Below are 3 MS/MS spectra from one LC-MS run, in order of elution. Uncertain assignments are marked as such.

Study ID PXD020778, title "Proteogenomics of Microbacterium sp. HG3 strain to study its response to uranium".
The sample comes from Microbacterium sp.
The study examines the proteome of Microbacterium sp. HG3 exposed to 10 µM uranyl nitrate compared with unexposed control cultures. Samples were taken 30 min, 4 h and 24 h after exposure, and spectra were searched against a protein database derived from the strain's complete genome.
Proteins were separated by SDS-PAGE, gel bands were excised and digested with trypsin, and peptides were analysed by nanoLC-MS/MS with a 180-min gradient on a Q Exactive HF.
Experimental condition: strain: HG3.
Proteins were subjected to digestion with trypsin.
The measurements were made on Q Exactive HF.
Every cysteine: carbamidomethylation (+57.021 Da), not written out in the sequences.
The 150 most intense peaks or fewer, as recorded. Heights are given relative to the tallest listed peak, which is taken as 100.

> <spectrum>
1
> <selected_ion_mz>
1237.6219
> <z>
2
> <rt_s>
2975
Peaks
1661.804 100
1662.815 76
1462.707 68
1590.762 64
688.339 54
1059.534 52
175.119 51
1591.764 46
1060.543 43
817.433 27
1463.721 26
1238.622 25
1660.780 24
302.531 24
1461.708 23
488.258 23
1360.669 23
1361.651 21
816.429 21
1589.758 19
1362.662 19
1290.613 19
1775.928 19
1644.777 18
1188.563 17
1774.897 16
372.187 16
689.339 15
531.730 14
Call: VVSGQTEIAQTATEGWKAENAQR
Match confidence: strong, 90%
Assignments: 688.339 (y6), 1059.534 (y9), 175.119 (y1), 1060.543 (y9 M+1), 1660.780 (y15), 1461.708 (y13), 488.258 (y4), 1360.669 (y12), 816.429 (y7), 1589.758 (y14), 1188.563 (y10), 372.187 (internal VSGQ), 689.339 (y6 M+1)

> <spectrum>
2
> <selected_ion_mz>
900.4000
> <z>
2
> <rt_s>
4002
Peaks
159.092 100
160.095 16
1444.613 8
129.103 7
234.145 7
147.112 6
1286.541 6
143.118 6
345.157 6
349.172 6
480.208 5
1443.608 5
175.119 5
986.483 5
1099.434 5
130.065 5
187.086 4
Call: VAWGTSVDDM[+15.9949]IEMDSK
Match confidence: moderate, 80%
Other contenders: VAWGTSVDDMIEM[+15.9949]DSK, very weak, 10%
Assignments under the best match: 159.092 (imm(W)), 160.095 (imm(W) M+1), 1444.613 (y13 M+1), 129.103 (y1-H2O), 234.145 (y2), 147.112 (y1), 143.118 (a2), 345.157 (internal WGT), 349.172 (y3), 480.208 (y4), 1443.608 (y13), 1099.434 (y9)

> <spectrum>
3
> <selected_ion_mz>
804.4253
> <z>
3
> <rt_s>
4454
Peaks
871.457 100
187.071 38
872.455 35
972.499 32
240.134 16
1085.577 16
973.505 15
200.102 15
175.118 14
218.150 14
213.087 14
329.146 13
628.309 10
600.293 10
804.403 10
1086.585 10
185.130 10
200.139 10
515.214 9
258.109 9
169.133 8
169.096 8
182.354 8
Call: AAGEADIKEAIEKLTPEDQALAK
Match confidence: strong, 90%
Assignments: 871.457 (y8), 187.071 (internal GE), 872.455 (y8 M+1), 972.499 (y9), 1085.577 (y10), 973.505 (y9 M+1), 200.102 (b3), 218.150 (y2), 329.146 (b4), 1086.585 (y10 M+1), 185.130 (internal AI), 200.139 (y2-H2O), 515.214 (b6), 258.109 (internal AGE)